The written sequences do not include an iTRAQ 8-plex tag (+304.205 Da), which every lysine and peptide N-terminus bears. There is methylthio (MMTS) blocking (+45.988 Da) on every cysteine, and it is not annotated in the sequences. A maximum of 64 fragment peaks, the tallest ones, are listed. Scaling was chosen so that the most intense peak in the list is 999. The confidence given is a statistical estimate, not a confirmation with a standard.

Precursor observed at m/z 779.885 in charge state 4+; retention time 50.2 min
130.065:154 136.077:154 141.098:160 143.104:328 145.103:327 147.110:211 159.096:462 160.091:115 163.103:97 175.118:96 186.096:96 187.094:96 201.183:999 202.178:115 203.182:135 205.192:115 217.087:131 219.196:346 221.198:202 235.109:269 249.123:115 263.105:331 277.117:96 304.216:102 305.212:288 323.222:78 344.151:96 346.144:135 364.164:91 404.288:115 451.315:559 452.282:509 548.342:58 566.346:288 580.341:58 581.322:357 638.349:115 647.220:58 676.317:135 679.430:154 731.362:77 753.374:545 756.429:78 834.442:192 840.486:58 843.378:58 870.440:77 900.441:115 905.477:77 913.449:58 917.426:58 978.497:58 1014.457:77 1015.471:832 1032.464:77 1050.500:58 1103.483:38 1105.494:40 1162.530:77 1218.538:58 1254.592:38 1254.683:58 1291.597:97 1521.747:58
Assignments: {"305.212": "whole tag", "451.315": "y1", "452.282": "b1", "548.342": "y2-H2O", "566.346": "y2", "581.322": "b2", "638.349": "b3", "679.430": "y3", "753.374": "b4", "834.442": "y11²⁺", "900.441": "b5", "1015.471": "b6", "1162.530": "b7", "1291.597": "b8"}
Putative peptide: FEGDFDFESANAQFNREELDK (99%)
Calculated monoisotopic mass: 3115.4984 Da
Share of listed intensity explained: 37%
Bond coverage: 12 of 20
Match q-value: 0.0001
Source protein: Protein LSM14 homolog B (LSM14B, Q9BX40)
Residues: 249-269
Residues whose order the peaks leave open: S9-A10, N11-E18

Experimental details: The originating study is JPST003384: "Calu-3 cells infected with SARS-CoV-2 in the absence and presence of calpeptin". Species sampled: Homo sapiens. Conditions of this sample: strain: Calu-3; material: cells. Digest: trypsin. The experiment used TripleTOF 5600 as its mass spectrometer.